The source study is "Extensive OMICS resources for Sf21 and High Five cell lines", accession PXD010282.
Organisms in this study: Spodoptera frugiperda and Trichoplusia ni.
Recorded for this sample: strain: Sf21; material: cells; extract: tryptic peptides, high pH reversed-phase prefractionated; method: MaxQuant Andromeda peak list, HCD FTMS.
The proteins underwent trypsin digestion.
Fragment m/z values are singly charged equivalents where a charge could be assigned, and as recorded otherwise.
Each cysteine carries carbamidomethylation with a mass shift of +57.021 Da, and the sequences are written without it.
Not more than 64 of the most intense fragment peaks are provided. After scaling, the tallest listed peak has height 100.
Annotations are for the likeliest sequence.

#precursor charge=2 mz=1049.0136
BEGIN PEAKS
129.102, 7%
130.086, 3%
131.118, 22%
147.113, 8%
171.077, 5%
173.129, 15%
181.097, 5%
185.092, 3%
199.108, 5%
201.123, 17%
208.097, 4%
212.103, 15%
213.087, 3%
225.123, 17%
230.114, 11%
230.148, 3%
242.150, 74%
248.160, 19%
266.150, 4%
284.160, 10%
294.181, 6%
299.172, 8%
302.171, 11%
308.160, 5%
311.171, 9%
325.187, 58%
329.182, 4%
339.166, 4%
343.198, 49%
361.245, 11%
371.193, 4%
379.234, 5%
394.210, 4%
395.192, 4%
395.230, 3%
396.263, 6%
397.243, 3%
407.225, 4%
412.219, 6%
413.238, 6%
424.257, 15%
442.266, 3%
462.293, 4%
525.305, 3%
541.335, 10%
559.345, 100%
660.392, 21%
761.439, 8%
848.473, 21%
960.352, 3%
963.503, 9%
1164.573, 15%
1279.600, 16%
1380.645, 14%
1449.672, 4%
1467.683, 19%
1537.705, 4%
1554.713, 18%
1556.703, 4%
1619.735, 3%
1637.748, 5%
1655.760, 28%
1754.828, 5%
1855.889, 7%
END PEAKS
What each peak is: 129.102 is y1-H2O, 130.086 is y1-NH3, 147.113 is y1, 173.129 is int. TV-CO, 181.097 is int. TP-H2O, 199.108 is int. TP, 201.123 is int. TV, 212.103 is int. QT-H2O, 225.123 is b2-NH3, 230.114 is int. QT, 230.148 is y2-H2O, 242.150 is b2, 248.160 is y2, 284.160 is int. TVT-H2O, 302.171 is int. TVT, 311.171 is int. QTV-H2O, 325.187 is b3-H2O, 329.182 is int. QTV, 343.198 is b3, 361.245 is y3, 413.238 is int. TPTL, 424.257 is b4-H2O, 442.266 is b4, 462.293 is y4, 525.305 is b5-H2O, 541.335 is y5-H2O, 559.345 is y5, 660.392 is y6, 761.439 is y7, 848.473 is y8, 963.503 is y9, 1164.573 is y11, 1279.600 is y12, 1380.645 is y13, 1449.672 is y14-H2O, 1467.683 is y14, 1554.713 is y15, 1637.748 is y16-H2O, 1655.760 is y16, 1754.828 is y17, 1855.889 is y18
Likeliest peptide: IQTVTSSTDNSDSTTPTLTK
Conf.: 99%
Other candidates: -
Mods: none
Chemical formula: C85H145N23O38
Monoisotopic mass: 2096.0121 Da
Share of listed intensity explained: 85%
Bond coverage: 17 of 19